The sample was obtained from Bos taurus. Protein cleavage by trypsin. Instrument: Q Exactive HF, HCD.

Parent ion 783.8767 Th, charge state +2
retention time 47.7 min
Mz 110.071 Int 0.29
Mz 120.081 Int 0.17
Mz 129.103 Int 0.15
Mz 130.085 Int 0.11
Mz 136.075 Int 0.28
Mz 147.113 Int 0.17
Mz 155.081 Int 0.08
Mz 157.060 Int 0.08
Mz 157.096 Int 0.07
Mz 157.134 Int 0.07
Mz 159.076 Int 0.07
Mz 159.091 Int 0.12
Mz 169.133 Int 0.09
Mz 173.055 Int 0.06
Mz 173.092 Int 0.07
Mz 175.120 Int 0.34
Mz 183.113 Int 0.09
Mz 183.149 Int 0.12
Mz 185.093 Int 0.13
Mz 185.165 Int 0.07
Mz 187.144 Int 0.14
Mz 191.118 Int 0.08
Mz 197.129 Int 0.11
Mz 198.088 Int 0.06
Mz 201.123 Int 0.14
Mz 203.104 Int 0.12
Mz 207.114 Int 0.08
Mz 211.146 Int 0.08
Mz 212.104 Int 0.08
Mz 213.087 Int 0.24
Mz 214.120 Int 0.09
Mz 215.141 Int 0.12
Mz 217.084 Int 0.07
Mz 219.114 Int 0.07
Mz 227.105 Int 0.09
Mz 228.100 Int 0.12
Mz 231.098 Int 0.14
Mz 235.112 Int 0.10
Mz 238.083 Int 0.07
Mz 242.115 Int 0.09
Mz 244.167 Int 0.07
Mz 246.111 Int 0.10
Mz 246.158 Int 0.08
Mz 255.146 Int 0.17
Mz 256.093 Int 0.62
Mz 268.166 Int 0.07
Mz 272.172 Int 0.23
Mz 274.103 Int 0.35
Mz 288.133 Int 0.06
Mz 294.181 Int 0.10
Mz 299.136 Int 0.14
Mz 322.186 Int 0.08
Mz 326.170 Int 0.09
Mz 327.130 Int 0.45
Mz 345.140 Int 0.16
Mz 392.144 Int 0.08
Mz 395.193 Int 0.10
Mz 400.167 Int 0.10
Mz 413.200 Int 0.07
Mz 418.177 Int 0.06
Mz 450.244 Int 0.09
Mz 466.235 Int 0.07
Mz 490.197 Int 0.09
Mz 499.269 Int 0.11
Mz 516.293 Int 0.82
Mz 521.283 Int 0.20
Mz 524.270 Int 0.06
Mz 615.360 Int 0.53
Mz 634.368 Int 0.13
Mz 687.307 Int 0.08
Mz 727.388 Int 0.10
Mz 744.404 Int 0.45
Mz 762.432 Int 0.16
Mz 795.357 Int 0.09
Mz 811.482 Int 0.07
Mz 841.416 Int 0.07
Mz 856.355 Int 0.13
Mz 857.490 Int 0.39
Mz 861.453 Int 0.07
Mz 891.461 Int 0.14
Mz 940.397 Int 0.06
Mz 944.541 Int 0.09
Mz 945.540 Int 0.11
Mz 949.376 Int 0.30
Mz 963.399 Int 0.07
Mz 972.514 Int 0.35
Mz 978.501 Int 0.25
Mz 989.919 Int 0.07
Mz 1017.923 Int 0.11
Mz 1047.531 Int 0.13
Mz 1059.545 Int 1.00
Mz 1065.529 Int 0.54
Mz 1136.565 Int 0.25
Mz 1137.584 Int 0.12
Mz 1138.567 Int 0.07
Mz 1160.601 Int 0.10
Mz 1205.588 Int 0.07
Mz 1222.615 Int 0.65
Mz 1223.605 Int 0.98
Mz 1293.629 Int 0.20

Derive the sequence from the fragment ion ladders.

The precursor appears at m/z 783.8767 with charge 2+; its neutral mass is 1565.739 Da.

y ladder from the C-terminus, baseline water + proton = 19.018:
y1 175.120: +156.102 = R
y2 272.172: +97.052 = P
y4 516.293: +244.121 = perhaps F + P, or L/I + M (order unknown)
y5 615.360: +99.067 = V
y6 744.404: +129.044 = E
y7 857.490: +113.086 = L/I
y8 972.514: +115.024 = D
y9 1059.545: +87.031 = S
y10 1222.615: +163.070 = Y
Remainder from the last y ion to MH+: 344.13 = residues left unassigned

b-ion series, N-terminus onward, starting at 1.007 (a proton):
b2 173.055: +172.048 = perhaps D + G (order unknown)
b3 274.103: +101.048 = T
b4 345.140: +71.037 = A

Result: [172.048 Da]TAYSDLEV[244.121 Da]PR, incomplete where a mass is shown. L = Leu or Ile.

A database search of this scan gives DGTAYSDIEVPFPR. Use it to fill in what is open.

DG weighs 172.048, for the gap of 172.048.
PF weighs 244.121, for the gap of 244.121.
The peptide's calculated mass is 1565.736 Da.

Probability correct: 99%
Annotated peaks: 120.081: immonium F; 136.075: immonium Y; 155.081: internal TA-H2O; 159.076: internal GT; 169.133: internal VP-CO; 173.055: b(2); 173.092: internal TA; 175.120: y(1); 197.129: internal VP; 246.111: a(3); 255.146: y(2)-NH3; 256.093: b(3)-H2O; 272.172: y(2); 274.103: b(3); 326.170: internal EVP; 327.130: b(4)-H2O; 345.140: b(4); 490.197: b(5)-H2O; 499.269: y(4)-NH3; 516.293: y(4); 615.360: y(5); 744.404: y(6); 857.490: y(7); 972.514: y(8); 1059.545: y(9); 1205.588: y(10)-NH3; 1222.615: y(10)
Probably co-isolated: ETISASSEQLAQFR, charge 2, m/z 783.89; its peaks: 231.098: b(2); 322.186: y(2); 450.244: y(3); 521.283: y(4); 634.368: y(5); 978.501: y(8); 1065.529: y(9); 1136.565: y(10); 1223.605: y(11)